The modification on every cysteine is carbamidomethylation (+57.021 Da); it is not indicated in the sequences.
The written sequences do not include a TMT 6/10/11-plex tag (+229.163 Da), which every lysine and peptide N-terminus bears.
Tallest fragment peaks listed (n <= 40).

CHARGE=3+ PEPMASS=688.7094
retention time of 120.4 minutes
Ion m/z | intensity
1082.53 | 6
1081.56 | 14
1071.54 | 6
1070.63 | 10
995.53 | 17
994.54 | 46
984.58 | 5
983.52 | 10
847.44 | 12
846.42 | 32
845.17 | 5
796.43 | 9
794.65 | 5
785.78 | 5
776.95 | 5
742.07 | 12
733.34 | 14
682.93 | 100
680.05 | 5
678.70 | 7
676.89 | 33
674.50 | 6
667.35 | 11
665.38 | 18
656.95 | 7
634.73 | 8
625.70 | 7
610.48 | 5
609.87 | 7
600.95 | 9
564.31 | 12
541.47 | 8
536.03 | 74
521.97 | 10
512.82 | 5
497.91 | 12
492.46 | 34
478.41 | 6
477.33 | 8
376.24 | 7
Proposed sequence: QEFVIHSPTMTSTK
Certainty: 99%
Chemical formula: C86[13C]8H152N20[15N]2O27S
Calculated monoisotopic mass: 2063.1127 Da
Precursor mass error: -3.1 ppm
Share of listed intensity explained: 81%
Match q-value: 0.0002
Peak identities: 376.24 = y1, 477.33 = y2, 492.46 = b6++, 497.91 = y7++, 536.03 = b7++, 541.47 = y8++, 564.31 = y3, 600.95 = y9-H2O++, 609.87 = y9++, 634.73 = b9++, 665.38 = y4, 682.93 = parent-H2O+++, 733.34 = b4, 742.07 = b11-H2O++, 794.65 = b12++, 796.43 = y5, 846.42 = b5, 847.44 = b5 M+1, 983.52 = b6, 984.58 = b6 M+1, 994.54 = y7, 995.53 = y7 M+1, 1070.63 = b7, 1071.54 = b7 M+1, 1081.56 = y8, 1082.53 = y8 M+1

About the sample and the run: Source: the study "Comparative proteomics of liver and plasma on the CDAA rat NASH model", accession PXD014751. The sample under study is from Rattus norvegicus. Conditions of this sample: strain: Han Wistar (RjHan:WI); time: 12 weeks on diet; diet: CDAA and CSAA animals mixed in one TMT plex. The sample was digested using trypsin. Precursors were fragmented using CID; instrument: Orbitrap Fusion Lumos. Expect fragment mass errors of up to 0.5 m/z.